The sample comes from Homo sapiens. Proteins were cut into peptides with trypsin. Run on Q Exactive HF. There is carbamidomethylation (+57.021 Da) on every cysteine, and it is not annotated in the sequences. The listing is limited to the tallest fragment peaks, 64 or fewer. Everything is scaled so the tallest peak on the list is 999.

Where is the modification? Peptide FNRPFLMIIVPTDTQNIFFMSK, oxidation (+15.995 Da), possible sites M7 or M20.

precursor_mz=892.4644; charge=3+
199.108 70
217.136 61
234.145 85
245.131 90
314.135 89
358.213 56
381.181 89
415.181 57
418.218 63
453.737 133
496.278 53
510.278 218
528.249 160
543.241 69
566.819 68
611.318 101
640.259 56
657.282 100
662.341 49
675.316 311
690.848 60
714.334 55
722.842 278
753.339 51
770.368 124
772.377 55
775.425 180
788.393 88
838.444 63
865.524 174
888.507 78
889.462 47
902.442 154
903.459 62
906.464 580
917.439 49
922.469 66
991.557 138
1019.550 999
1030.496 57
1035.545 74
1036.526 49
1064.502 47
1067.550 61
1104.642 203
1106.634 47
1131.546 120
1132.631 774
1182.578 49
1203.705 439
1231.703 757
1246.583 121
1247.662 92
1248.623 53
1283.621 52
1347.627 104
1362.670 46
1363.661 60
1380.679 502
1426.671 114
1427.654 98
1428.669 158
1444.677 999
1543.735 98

The fragment evidence, b8 at 1019.550, b9 at 1132.631 and y12 at 1444.677, agrees with M20 but not with M7. With the modification at M20, the peptide reads FNRPFLMIIVPTDTQNIFFM[Oxidation]SK.

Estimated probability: 0.99
Explained peaks:
199.108  int. PT
234.145  y2
245.131  int. PF
314.135  int. PTD
358.213  int. PFL
381.181  y3
415.181  int. PTDT
418.218  b3
453.737  b7²⁺
510.278  b8²⁺
528.249  y4
543.241  int. PTDTQ
566.819  b9²⁺
611.318  y5-CH4SO
657.282  int. PTDTQN
662.341  b5
675.316  y5
690.848  y12-CH4SO²⁺
714.334  y12-NH3²⁺
722.842  y12²⁺
772.377  y13²⁺
775.425  b6
788.393  y6
838.444  y7-CH4SO
902.442  y7
906.464  b7
991.557  a8
1019.550  b8
1030.496  y8
1067.550  y9-CH4SO
1104.642  a9
1131.546  y9
1132.631  b9
1182.578  y10-CH4SO
1203.705  a10
1231.703  b10
1246.583  y10
1283.621  y11-CH4SO
1347.627  y11
1380.679  y12-CH4SO
1426.671  y12-H2O
1427.654  y12-NH3
1428.669  y12-NH3 iso1
1444.677  y12
1543.735  y13